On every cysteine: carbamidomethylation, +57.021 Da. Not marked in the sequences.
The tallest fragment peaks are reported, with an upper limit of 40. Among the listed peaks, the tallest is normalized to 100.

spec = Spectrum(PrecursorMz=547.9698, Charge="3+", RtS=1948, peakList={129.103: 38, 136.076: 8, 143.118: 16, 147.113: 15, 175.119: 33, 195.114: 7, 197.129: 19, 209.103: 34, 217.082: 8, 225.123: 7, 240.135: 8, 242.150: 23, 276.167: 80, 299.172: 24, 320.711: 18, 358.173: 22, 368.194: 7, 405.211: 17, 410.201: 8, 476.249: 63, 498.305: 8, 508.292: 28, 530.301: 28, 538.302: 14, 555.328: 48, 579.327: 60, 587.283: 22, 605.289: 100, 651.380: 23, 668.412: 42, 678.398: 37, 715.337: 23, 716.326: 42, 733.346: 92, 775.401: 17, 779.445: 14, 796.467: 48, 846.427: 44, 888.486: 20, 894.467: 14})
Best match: KQLQGIQIQEAETR
Certainty: high, 99%
Also possible: none close
Modifications: none | Elemental formula: C69H120N22O24 | Theoretical neutral mass: 1640.8846 Da | Precursor error: +1.8 ppm | Source protein: Rab GTPase-binding effector protein 1 (RABEP1, Q15276) | Protein positions: 541-554
Peak assignments:
- y1, 175.119
- b2-NH3, 240.135
- int QL, 242.150
- y2, 276.167
- int LQG, 299.172
- y6-H2O^2, 358.173
- y3, 405.211
- y4, 476.249
- b4, 498.305
- b5-NH3, 538.302
- b5, 555.328
- y5-H2O, 587.283
- y5, 605.289
- b6-NH3, 651.380
- b6, 668.412
- y6-H2O, 715.337
- y6-NH3, 716.326
- y6, 733.346
- b7-NH3, 779.445
- b7, 796.467
- y7, 846.427

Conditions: The biological source of the sample is Homo sapiens. Frag. method: HCD.